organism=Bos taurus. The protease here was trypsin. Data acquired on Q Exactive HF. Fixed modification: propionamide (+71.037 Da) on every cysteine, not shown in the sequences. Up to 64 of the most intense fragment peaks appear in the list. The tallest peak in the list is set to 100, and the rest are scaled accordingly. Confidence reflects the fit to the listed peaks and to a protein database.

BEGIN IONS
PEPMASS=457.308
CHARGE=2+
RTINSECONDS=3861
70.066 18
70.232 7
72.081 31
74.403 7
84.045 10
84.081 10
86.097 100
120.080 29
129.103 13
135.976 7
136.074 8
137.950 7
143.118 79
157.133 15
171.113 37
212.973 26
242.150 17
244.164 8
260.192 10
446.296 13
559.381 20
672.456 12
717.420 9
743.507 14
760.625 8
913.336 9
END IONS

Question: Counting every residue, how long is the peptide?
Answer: Length: 9 residues.

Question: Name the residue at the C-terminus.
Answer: The residue is lysine (K).

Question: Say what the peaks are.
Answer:
ion	m/z
imm. V	72.081
imm. K-17	84.081
imm. L/I	86.097
y1-18	129.103
a2	143.118
b2	171.113
b3	242.150
y4	446.296
y5	559.381
y7	743.507

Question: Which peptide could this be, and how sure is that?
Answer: GLAILSVIK [99%]